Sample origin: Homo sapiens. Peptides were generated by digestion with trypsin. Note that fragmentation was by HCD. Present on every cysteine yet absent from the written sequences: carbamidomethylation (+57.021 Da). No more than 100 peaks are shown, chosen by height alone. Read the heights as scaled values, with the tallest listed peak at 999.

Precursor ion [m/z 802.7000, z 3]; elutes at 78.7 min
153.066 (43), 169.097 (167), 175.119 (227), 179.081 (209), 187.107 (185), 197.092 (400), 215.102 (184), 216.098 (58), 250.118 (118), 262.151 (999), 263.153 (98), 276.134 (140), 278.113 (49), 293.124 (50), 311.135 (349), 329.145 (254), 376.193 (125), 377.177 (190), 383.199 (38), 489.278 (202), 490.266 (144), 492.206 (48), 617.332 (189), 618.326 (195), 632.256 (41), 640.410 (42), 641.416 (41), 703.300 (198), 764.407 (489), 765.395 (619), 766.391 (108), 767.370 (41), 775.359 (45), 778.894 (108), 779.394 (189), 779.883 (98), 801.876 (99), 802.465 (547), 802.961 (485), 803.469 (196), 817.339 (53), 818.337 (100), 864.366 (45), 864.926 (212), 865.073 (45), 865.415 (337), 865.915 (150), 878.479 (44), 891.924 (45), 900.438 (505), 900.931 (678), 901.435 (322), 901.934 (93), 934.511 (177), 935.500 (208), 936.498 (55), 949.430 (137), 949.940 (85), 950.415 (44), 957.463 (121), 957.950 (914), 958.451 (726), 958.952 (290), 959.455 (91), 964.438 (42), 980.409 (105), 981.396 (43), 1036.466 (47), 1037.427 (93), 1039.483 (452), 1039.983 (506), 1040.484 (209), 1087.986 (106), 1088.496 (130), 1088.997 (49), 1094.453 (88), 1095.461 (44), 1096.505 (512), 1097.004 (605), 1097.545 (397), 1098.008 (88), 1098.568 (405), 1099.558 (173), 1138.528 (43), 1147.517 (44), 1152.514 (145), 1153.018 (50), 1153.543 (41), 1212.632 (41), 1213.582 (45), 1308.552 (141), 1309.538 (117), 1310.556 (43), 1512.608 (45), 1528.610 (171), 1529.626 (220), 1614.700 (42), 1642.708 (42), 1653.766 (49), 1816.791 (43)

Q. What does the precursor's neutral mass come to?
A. Multiplying (m/z − 1.00728) by 3 gives a neutral mass of 2405.078 Da.

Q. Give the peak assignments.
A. {"175.119": "y1+ +R", "262.151": "y2+ +S", "376.193": "y3+ +N", "489.278": "y4+ +I", "617.332": "y5+ +Q", "764.407": "y6+ +F", "934.511": "y8+ +GI", "778.894": "y13++", "864.926": "y15++ +GD", "900.438": "y16++ +A", "957.463": "y17++ +N", "216.098": "b2+ +(+43.01)-AT", "1309.538": "b12+", "1529.626": "b14+ +YG", "1642.708": "b15+ +I", "891.924": "y16-NH3++", "1512.608": "b14-NH3+", "950.415": "b17-H2O++", "263.153": "y2+ isotope", "779.394": "y13++ isotope"}

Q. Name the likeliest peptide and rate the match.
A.
* (+43.01)-ATNYNAGDRSTDYGIFQINSR 90%

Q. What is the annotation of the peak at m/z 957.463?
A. m/z 957.463 is assigned as y17++, that is, the last 17 residues (NAGDRSTDYGIFQINSR), charge 2+.

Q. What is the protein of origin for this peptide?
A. Lysozyme C (LYZ, P61626), residues 60 to 80.

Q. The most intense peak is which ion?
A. m/z 262.151: y2+, the last 2 residues (SR), charge 1+.